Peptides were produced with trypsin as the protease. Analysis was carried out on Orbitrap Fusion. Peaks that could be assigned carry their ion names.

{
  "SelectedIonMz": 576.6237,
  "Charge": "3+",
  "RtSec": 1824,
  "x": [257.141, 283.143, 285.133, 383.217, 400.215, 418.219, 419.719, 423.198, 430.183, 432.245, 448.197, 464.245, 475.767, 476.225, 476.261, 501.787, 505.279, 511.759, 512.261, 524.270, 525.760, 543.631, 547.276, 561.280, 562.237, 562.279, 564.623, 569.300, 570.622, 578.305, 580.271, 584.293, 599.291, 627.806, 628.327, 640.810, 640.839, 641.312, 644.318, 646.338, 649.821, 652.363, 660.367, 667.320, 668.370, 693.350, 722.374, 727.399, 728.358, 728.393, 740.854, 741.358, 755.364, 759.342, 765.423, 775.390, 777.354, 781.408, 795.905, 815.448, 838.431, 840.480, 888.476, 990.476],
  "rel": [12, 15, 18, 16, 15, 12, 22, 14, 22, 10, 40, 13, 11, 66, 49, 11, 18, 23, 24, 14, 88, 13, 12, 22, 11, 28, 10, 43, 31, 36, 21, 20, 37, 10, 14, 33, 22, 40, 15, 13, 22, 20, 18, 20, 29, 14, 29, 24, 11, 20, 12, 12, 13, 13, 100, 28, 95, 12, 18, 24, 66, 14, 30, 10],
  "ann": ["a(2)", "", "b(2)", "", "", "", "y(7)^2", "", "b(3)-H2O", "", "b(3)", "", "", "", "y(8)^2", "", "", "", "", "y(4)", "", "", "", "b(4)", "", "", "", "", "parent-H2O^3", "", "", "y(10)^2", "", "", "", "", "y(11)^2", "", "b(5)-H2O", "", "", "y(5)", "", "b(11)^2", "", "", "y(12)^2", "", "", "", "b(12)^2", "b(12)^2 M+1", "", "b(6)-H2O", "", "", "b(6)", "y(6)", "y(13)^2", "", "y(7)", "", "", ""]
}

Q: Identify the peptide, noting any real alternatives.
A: HFYITDLGEKEFTK [firm, 99%]